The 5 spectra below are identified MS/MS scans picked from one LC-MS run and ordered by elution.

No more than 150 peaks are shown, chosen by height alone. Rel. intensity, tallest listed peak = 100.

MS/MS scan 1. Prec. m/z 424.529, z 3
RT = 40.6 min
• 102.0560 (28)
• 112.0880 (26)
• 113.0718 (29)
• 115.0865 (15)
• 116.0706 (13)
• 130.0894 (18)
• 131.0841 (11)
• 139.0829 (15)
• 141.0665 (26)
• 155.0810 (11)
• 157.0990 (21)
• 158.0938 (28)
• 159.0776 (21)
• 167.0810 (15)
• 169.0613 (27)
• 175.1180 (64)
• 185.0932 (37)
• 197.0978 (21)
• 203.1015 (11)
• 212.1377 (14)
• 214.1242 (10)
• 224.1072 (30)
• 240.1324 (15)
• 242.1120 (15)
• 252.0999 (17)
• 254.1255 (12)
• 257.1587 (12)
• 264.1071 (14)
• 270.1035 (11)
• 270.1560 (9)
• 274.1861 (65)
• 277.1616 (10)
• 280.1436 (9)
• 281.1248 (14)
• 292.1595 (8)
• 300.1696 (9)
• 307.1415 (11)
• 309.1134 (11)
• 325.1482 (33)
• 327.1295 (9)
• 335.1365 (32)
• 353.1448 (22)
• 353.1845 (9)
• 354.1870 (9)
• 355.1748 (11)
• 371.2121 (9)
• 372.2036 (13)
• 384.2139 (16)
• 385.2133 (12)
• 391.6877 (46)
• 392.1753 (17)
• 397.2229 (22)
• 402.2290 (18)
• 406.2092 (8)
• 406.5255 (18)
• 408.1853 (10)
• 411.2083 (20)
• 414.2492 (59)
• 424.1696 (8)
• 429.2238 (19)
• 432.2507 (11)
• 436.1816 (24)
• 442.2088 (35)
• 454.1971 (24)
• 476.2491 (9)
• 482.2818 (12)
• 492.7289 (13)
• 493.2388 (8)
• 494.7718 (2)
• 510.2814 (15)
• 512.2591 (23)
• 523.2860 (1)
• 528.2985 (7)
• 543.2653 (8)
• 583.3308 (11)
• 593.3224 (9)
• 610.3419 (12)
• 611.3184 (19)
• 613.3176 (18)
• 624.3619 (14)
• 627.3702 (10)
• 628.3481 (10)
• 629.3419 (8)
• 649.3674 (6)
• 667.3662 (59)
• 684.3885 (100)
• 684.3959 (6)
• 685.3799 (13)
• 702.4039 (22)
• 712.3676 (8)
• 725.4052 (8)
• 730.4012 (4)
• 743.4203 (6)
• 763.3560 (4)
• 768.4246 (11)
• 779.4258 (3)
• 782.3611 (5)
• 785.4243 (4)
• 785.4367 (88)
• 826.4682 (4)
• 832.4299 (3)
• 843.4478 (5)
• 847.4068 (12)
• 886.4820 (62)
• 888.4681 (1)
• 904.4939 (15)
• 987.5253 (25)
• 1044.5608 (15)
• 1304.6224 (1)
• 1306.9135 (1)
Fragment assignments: a1 = 102.0560, R-NH3 immonium = 112.0880, y1-NH3 = 158.0938, a2 = 159.0776, b2-H2O = 169.0613, y1 = 175.1180, y2-NH3 = 257.1587, b3-H2O = 270.1035, y2 = 274.1861, y7++ = 391.6877, y4-H3PO4 = 414.2492, y8++ = 442.2088, y9++ = 492.7289, y10++ = 543.2653, y6-H3PO4 = 627.3702, y7-H3PO4 = 684.3885, y7 = 782.3611, y8-H3PO4 = 785.4367, y9-H3PO4 = 886.4820, y10-H3PO4 = 987.5253, y11-H3PO4 = 1044.5608
Best candidate: EGTTTGGRGT(ph)VR
Confidence: 98%
Not ruled out: nothing close
Elemental formula: C46H83N18O22P
Cleavages seen: 6 of 11
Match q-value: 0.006

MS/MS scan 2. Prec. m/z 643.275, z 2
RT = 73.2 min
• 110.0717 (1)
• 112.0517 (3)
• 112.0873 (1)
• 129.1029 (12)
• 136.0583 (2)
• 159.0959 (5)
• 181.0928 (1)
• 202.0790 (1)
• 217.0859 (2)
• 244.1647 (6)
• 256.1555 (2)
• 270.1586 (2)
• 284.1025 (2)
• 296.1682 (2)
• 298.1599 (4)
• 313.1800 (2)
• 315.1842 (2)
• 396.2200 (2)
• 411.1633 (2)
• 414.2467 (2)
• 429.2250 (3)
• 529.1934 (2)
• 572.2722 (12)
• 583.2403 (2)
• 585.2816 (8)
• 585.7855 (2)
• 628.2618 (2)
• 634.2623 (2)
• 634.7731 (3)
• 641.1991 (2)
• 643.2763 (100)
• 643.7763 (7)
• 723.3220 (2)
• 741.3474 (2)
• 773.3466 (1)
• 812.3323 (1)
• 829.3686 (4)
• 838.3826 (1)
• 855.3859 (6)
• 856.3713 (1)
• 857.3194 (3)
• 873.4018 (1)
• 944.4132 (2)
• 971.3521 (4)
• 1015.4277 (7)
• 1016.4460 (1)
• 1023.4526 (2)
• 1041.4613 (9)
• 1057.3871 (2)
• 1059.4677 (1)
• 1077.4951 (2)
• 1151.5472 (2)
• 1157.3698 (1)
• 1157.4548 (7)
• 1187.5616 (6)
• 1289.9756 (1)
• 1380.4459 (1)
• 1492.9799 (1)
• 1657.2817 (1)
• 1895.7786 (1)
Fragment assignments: y1-H2O = 129.1029, y2 = 244.1647, b2-NH3 = 298.1599, b2 = 315.1842, y3 = 411.1633, b3 = 429.2250, b5-NH3 = 628.2618, parent-H2O++ = 634.2623, parent-NH3++ = 634.7731, parent++ = 643.2763, parent++ iso1 = 643.7763, y7 = 857.3194, y8-H3PO4 = 873.4018, b8-H3PO4 = 944.4132, b9-H3PO4 = 1041.4613, y9-H3PO4 = 1059.4677, y9 = 1157.4548
Best candidate: KWNSEETS(ph)PK
Confidence: 98%
Not ruled out: nothing close
Elemental formula: C52H81N14O22P
Cleavages seen: 5 of 9
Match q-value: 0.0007

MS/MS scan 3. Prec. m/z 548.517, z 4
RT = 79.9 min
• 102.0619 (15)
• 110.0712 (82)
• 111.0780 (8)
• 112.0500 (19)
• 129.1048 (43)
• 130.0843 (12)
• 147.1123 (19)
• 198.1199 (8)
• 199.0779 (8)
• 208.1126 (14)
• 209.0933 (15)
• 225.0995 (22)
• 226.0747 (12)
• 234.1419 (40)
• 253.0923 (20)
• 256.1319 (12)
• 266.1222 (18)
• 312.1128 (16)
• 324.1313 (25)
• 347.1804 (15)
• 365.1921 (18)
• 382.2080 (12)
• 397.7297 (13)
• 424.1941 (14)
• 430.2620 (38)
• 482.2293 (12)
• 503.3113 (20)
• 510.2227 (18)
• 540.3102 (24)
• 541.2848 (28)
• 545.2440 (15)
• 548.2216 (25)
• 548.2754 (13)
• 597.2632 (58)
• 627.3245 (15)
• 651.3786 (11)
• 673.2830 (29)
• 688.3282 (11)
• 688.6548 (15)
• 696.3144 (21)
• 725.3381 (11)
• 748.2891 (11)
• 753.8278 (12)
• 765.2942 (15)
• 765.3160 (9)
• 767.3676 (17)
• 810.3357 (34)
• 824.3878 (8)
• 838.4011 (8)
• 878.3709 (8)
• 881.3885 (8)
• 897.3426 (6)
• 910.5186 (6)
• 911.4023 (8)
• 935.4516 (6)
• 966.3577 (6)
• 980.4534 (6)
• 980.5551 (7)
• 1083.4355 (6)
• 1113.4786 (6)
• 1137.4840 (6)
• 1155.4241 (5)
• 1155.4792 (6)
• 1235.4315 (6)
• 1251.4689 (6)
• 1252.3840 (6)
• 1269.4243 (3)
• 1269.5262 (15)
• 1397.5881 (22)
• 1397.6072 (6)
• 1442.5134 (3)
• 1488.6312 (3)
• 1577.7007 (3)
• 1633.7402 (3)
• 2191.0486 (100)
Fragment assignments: H immonium = 110.0712, y1-NH3 = 130.0843, y1 = 147.1123, y2 = 234.1419, int. ADH = 324.1313, int. HVQ = 365.1921, y7++ = 397.7297, y4 = 430.2620, y5-H2O = 540.3102, b15+++ = 545.2440, b11-H2O++ = 597.2632, y12++ = 627.3245, b6 = 673.2830, y19+++ = 688.3282, b7 = 810.3357, b16++ = 881.3885, b13 = 1397.5881, b15 = 1633.7402
Best candidate: KNEDADHQSSVADHVQPVSK
Confidence: 90%
Not ruled out: nothing close
Elemental formula: C90H143N29O35
Cleavages seen: 9 of 19
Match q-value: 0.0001

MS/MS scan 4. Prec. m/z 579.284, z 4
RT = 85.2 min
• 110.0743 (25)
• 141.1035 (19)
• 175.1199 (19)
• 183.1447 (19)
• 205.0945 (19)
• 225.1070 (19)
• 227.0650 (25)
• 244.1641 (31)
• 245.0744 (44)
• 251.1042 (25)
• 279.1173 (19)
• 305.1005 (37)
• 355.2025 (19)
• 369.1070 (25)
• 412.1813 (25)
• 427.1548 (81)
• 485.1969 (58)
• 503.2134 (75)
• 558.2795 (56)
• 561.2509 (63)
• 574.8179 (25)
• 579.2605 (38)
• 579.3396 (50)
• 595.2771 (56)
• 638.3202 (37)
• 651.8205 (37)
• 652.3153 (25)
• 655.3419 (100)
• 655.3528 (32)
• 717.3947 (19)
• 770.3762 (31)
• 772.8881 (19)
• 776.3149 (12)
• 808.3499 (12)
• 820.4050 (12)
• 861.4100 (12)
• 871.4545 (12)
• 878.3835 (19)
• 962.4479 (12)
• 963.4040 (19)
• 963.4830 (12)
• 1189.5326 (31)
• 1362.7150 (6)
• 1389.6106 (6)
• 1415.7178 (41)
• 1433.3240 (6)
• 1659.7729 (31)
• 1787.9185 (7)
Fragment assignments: H immonium = 110.0743, y2 = 244.1641, y3-H2O = 355.2025, int. PANE = 412.1813, y5 = 558.2795, b10++ = 595.2771, y6-NH3 = 638.3202, b11++ = 651.8205, y6 = 655.3419, y7 = 770.3762, b13++ = 772.8881, b17-H2O++ = 962.4479, b10 = 1189.5326, b12 = 1415.7178, b14 = 1659.7729
Best candidate: NLWHLSHEGDLLEDPANEPK
Confidence: 90%
Not ruled out: nothing close
Elemental formula: C102H152N28O34
Cleavages seen: 7 of 19
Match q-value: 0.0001

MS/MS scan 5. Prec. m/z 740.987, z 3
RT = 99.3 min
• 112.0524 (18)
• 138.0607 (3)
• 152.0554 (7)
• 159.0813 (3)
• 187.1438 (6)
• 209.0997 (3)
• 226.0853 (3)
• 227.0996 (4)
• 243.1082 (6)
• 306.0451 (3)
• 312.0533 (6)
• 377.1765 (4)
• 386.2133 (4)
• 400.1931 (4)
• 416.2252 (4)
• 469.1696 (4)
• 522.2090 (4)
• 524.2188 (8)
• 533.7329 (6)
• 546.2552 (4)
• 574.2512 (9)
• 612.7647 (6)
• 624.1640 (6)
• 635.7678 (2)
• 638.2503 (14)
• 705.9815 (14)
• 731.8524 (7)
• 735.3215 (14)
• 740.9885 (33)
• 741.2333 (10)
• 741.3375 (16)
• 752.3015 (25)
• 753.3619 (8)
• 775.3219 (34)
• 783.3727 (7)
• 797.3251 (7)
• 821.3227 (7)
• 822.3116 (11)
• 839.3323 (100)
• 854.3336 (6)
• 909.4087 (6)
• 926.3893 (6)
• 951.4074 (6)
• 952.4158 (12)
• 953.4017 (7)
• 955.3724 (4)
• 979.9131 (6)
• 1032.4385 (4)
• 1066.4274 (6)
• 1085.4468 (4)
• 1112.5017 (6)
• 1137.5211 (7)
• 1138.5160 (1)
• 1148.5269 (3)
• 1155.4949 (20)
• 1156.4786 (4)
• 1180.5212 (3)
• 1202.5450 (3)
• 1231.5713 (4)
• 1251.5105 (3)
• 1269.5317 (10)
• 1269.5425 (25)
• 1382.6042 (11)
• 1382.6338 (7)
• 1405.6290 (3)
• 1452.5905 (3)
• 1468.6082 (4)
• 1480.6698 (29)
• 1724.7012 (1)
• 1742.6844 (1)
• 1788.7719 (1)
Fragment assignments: y3 = 377.1765, int. HSDE = 469.1696, y4 = 524.2188, y9++ = 533.7329, y5 = 638.2503, b15++ = 735.3215, parent+++ = 740.9885, y6 = 752.3015, b8 = 753.3619, y7-H2O = 821.3227, y7-NH3 = 822.3116, y7 = 839.3323, y17-NH3++ = 951.4074, y8 = 952.4158, y18-NH3++ = 979.9131, b11-H2O = 1066.4274, b12 = 1155.4949, y11-CH4SO = 1202.5450, b13-H2O = 1251.5105, b13 = 1269.5317, b14 = 1382.6042, y13 = 1468.6082
Best candidate: ASSGIEAHSDEANISNNM(ox)SDR
Confidence: 90%
Not ruled out: nothing close
Elemental formula: C85H137N29O39S
Cleavages seen: 8 of 20
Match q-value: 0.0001

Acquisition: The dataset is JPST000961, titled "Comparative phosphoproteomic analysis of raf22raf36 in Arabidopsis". The biological source of the sample is Arabidopsis thaliana. The study examines how the Raf-like kinases Raf36 and Raf22, which act downstream of SnRK2 kinases, shape abscisic acid (ABA) signalling in Arabidopsis. Phosphoproteomes of wild-type and raf22raf36-1 double mutant plants were compared to find proteins phosphorylated downstream of these kinases. Enzyme used for proteolysis: trypsin. Spectra from TripleTOF 5600.